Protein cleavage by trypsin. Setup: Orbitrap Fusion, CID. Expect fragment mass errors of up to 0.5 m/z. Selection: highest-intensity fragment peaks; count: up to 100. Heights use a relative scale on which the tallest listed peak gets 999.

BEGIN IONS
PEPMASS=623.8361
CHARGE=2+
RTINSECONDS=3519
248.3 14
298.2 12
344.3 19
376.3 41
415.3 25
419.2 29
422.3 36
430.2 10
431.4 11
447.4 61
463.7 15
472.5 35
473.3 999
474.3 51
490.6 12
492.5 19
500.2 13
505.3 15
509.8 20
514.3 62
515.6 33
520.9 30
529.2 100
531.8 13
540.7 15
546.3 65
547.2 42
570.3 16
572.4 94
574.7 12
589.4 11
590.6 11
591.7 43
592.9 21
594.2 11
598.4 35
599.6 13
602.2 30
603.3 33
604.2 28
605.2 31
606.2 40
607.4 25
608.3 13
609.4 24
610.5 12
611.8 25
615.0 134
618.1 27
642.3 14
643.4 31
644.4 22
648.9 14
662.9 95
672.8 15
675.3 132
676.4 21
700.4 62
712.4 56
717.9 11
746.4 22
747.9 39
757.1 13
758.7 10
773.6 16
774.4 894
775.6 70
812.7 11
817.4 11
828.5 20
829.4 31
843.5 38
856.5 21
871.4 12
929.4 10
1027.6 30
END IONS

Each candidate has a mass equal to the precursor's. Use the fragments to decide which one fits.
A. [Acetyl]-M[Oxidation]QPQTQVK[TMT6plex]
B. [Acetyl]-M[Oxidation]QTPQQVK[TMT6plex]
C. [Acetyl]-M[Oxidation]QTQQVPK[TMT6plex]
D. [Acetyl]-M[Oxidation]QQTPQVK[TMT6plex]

Final answer: C, [Acetyl]-M[Oxidation]QTQQVPK[TMT6plex].

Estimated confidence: near certain
Peak labels: y1 376.3, b3 419.2, y2 473.3, y2 M+1 474.3, b4-H2O 529.2, y3 572.4, p-H2O(2+) 615.0, b5 675.3, b5 M+1 676.4, y4 700.4, b6 774.4, b6 M+1 775.6